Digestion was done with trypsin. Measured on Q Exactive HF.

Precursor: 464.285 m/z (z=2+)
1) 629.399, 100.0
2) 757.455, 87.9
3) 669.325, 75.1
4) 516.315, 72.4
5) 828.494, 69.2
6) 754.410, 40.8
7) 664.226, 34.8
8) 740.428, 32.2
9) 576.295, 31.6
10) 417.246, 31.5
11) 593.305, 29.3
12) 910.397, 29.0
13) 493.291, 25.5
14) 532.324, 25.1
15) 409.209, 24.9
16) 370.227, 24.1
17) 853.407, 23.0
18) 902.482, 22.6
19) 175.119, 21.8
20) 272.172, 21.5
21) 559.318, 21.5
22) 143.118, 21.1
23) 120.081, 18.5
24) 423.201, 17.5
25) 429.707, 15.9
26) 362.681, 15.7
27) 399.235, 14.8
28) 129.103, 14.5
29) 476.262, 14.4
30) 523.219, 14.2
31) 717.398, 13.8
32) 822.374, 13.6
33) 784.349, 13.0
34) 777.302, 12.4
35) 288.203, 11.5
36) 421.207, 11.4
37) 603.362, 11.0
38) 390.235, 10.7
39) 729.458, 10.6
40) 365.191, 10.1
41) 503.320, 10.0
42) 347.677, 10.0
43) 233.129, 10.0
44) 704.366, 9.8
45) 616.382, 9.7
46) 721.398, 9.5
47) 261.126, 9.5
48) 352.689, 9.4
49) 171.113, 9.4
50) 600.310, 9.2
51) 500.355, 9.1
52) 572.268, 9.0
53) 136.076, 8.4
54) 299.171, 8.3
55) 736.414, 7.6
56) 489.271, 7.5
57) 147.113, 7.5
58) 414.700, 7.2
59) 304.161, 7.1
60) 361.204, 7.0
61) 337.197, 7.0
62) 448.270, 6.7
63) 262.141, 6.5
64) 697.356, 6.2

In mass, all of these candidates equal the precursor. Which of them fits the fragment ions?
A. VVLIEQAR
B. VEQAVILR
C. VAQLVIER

VAQLVIER, candidate C.

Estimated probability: 99%
What each peak is:
143.118: a(2)
171.113: b(2)
175.119: y(1)
299.171: b(3)
304.161: y(2)
370.227: y(6)-H2O 2+
399.235: y(3)-H2O
417.246: y(3)
516.315: y(4)
629.399: y(5)
740.428: y(6)-NH3
757.455: y(6)
828.494: y(7)